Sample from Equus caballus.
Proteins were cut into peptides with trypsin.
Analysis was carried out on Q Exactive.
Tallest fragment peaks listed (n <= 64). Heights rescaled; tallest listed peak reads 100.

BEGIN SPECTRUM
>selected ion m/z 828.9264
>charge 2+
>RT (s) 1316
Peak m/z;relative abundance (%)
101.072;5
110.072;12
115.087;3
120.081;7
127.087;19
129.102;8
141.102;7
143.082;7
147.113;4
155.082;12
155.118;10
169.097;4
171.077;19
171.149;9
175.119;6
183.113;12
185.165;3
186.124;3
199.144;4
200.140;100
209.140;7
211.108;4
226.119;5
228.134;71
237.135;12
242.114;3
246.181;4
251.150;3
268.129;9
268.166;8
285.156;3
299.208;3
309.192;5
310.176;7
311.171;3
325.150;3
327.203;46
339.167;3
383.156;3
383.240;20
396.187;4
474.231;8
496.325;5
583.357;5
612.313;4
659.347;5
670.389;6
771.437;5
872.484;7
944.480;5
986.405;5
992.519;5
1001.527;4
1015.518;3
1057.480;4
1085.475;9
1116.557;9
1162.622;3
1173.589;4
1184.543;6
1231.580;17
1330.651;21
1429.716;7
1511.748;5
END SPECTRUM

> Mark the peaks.
- 147.11: y1 +K
- 246.18: y2 +V
- 383.24: y3 +H
- 496.33: y4 +L
- 583.36: y5 +S
- 670.39: y6 +S
- 771.44: y7 +T
- 872.48: y8 +T
- 1001.53: y9 +E
- 1116.56: y10 +D
- 1231.58: y11 +D
- 1330.65: y12 +V
- 1429.72: y13 +V
- 228.13: b2 +NL
- 327.20: b3 +V
- 129.10: y1-H2O
- 211.11: b2-NH3
- 309.19: b3-H2O
- 310.18: b3-NH3
- 200.14: a2
- 299.21: a3
- 171.15: internal-VV-CO
- 199.14: internal-VV
- 209.14: internal-HV-CO
- 237.14: internal-HV
- 251.15: internal-LH
- 110.07: H immonium

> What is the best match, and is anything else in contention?
NLVVDDETTSSLHVK
Certainty: 99%

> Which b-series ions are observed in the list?
b2 and b3.